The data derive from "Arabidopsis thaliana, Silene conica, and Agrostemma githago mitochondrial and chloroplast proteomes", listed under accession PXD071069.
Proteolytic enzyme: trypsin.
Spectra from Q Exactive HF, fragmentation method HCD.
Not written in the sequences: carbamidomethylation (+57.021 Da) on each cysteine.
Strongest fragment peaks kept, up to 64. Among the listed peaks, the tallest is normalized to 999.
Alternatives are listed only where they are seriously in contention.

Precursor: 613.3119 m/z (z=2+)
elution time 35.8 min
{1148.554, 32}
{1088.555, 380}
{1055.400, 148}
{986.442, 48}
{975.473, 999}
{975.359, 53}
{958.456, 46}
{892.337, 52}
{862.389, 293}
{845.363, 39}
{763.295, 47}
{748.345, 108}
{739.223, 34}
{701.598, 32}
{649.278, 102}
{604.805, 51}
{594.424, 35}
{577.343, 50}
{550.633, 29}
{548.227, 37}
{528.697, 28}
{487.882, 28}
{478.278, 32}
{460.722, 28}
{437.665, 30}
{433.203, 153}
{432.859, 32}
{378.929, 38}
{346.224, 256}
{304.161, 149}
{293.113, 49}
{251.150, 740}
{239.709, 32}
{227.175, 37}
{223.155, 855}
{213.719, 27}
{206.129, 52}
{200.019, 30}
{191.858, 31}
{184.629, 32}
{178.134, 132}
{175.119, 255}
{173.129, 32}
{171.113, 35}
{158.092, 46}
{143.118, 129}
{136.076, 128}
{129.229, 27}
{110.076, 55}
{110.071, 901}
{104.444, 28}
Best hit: HLLNVTDEER
Reliability: 99%
Modified residues: none | Formula: C51H84N16O19 | Calculated monoisotopic mass: 1224.6099 Da | Share of listed intensity explained: 77% | Bonds covered: 9 of 9 | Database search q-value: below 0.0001 | Observed mass: 1224.609 Da
What each peak is: 110.071 (immonium H); 158.092 (y1-NH3); 175.119 (y1); 223.155 (a2); 227.175 (internal-LL); 251.150 (b2); 304.161 (y2); 346.224 (b3-H2O); 433.203 (y3); 478.278 (b4); 548.227 (y4); 577.343 (b5); 649.278 (y5); 748.345 (y6); 845.363 (y7-NH3); 862.389 (y7); 975.473 (y8); 1088.555 (y9)